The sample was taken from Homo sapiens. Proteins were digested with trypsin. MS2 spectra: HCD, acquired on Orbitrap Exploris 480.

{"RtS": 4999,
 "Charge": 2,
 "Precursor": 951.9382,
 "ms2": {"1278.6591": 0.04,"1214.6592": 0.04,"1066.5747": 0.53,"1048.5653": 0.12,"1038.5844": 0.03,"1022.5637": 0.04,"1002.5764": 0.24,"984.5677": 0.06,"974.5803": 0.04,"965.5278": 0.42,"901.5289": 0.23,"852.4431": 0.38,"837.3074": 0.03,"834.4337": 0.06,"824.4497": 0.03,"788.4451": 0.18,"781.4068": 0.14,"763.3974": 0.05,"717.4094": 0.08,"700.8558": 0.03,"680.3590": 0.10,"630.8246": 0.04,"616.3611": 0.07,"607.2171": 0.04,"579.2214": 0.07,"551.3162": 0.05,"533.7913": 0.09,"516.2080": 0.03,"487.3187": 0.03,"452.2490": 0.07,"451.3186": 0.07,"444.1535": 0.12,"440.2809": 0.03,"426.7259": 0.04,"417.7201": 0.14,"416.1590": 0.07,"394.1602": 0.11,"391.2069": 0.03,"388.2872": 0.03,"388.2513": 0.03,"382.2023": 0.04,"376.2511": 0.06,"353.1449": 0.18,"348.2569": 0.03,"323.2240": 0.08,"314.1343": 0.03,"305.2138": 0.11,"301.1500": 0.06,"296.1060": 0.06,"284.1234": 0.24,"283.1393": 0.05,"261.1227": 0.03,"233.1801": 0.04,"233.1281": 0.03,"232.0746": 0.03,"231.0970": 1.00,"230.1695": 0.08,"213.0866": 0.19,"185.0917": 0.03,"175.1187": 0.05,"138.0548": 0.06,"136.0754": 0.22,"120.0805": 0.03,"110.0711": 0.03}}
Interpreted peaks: y_2 +PD 231.0970; y_3 +Y 394.1602; y_7 837.3074; b_1 +(tmtpro)-M(ox) 452.2490; b_2 +V 551.3162; b_3 +E 680.3590; b_4 +T 781.4068; b_5 +A 852.4431; b_6 +L 965.5278; b_7 +T 1066.5747; b_9 +PD 1278.6591; y_2-H2O 213.0866; y_5-H2O 607.2171; b_2-CH4SO 487.3187; b_3-CH4SO 616.3611; b_4-CH4SO 717.4094; b_4-H2O 763.3974; b_5-CH4SO 788.4451; b_5-H2O 834.4337; b_6-CH4SO 901.5289; b_7-CH4SO 1002.5764; b_7-H2O 1048.5653; b_9-CH4SO 1214.6592; a_5 824.4497; a_7 1038.5844; int. AC(cam) 232.0746; int. YP-CO 233.1281; int. YP 261.1227; int. PDA 284.1234; int. TPD 314.1343; int. PDAC(cam) 444.1535; immonium Y 136.0754; intact tag 305.2138
Best match: (tmtpro)-M(ox)VETALTPDAC(cam)YPD
Reliability: 99%
Calculated monoisotopic mass: 1901.8712 Da
Precursor mass error: -4.9 ppm
Intensity explained: 74%
Protein's organism: Homo sapiens
Neutral mass: 1901.862 Da
Stretches of unproven order: P8-D9, A10-C11, P13-D14